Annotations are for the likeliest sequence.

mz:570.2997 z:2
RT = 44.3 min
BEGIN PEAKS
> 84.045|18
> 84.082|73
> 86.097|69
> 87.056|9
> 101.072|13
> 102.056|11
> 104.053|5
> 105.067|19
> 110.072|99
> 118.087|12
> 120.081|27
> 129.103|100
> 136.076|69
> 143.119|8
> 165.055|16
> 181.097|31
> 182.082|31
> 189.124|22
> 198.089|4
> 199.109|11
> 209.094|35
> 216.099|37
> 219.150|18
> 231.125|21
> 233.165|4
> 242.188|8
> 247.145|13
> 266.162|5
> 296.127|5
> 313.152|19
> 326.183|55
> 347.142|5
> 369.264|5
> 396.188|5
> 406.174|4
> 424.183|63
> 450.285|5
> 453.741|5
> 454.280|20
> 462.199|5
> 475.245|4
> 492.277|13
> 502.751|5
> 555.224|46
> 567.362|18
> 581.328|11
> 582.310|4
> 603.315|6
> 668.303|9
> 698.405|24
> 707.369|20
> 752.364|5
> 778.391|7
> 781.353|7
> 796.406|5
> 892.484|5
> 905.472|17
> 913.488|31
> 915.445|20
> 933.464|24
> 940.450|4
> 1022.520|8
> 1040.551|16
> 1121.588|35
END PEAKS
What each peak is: E-H2O immonium (84.045); K-NH3 immonium (84.082); L/I immonium (86.097); Q immonium (101.072); a(1) (102.056); M immonium (104.053); H immonium (110.072); y(1) (118.087); y(2) (189.124); SQ-H2O internal (198.089); a(2) (199.109); b(2)-H2O (209.094); SQ internal (216.099); LK internal (242.188); KH internal (266.162); b(3)-H2O (296.127); PSQ internal (313.152); y(3) (326.183); SQM internal (347.142); b(4)-H2O (424.183); LKHA internal (450.285); y(4) (454.280); b(9)-H2O++ (502.751); b(5)-H2O (555.224); y(5) (567.362); b(6)-H2O (668.303); y(6) (698.405); b(7)-H2O (796.406); y(8) (913.488); b(8)-H2O (933.464); b(9) (1022.520)
Proposed peptides:
1. EPSQMLKHAV - confident
Calculated mass: 1138.5805 Da
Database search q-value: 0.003
Source protein: Catenin beta-1 (CTNNB1, P35222)
Position in protein: 127-136
Species: Homo sapiens
Precursor neutral mass: 1138.585 Da

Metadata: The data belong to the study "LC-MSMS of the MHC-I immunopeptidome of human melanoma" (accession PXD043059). Derived from Homo sapiens. No protease was used to prepare these peptides. Measurements were performed with orbitrap as the instrument.